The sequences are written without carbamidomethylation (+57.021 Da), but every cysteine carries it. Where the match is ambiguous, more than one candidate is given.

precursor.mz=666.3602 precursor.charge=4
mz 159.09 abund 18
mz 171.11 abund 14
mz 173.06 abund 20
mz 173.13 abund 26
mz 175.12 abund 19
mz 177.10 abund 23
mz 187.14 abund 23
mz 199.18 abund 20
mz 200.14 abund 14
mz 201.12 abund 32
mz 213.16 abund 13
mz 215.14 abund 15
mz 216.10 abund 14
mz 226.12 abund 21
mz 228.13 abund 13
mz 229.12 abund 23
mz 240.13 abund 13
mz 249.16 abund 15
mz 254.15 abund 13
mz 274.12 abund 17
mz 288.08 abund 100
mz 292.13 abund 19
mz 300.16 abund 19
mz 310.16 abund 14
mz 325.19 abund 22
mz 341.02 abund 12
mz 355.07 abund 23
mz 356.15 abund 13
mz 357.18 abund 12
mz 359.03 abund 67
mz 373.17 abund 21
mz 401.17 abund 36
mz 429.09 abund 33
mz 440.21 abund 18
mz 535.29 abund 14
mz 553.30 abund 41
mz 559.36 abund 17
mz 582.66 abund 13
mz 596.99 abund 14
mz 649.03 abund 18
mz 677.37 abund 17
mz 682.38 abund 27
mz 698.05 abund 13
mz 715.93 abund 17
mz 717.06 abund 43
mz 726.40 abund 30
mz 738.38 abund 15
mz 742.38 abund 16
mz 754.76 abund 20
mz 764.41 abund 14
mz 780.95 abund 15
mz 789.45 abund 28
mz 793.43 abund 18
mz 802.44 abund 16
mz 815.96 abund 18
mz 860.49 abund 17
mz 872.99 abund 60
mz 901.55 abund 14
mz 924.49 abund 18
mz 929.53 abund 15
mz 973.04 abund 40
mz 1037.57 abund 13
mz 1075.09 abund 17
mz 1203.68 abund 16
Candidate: DGDLLGFSINAEKVVFANRAIEGVK
Chance of being right: 90%
Not ruled out: none close
Modified residues: none | Molecular formula: C119H192N32O37 | Calculated mass: 2661.4126 Da | Intensity explained: 37% | Bonds covered: 11 of 24 | Precursor neutral mass: 2661.412 Da
Fragment ions: b3 = 288.08; y16 2+ = 872.99; y20 3+ = 717.06; y18 2+ = 973.04; b4 = 401.17; a4 = 373.17; y21 3+ = 754.76; b2 = 173.06; int. IEG = 300.16; int. GFS = 292.13; y15 2+ = 815.96; y18 3+ = 649.03; int. GFS-H2O = 274.12; y20 2+ = 1075.09; y13 2+ = 715.93; y11 = 1203.68; y17 2+ = 929.53; y19-H2O 2+ = 1037.57; y19 3+ = 698.05

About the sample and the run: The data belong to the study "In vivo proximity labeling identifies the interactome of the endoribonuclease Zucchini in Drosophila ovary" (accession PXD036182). The sample originates from Drosophila melanogaster. Conditions of this sample: material: ovary; genotype: transgenic Zucchini-TurboID; treatment: bait: Zucchini-TurboID; extract: streptavidin-enriched biotinylated peptides. Enzyme used for proteolysis: trypsin. Note that the data were acquired on Orbitrap Eclipse with HCD fragmentation.